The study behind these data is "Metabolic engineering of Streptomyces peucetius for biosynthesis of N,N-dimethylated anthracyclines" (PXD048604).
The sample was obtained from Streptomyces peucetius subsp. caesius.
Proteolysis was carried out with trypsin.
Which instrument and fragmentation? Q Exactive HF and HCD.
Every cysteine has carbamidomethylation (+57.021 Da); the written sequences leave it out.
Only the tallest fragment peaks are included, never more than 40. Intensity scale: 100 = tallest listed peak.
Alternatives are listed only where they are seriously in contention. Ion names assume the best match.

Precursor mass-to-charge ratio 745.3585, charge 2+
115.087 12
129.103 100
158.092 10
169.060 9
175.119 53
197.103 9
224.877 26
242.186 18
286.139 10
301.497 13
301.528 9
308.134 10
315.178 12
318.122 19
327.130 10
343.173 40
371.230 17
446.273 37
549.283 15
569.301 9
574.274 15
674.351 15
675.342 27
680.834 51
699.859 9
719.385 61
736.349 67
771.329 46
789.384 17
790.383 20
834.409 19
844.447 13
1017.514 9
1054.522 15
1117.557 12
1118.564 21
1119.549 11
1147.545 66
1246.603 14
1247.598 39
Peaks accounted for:
y1+ +R	175.119
y4+ +LTC	549.283
y6+ +AV	719.385
y7+ +D	834.409
y10+ +PSE	1147.545
y10++	574.274
y12++ +GR	680.834
b3+ +EGR	343.173
b7+	771.329
b10+ +AVL	1054.522
y1-NH3+	158.092
y2-NH3+	318.122
b2-H2O+	169.060
a3+	315.178
precursor-H2O++	736.349
int(DAV)	286.139
Suggested sequence: EGRPSEDAVLTCR
Estimated probability: 0.99
Mass error: +2.3 ppm
Intensity explained: 51%
Backbone bonds with an ion: 7 of 12
Measured neutral mass: 1488.702 Da
Order taken from the database: G2-R3, P4-E6, A8-V9, T11-C12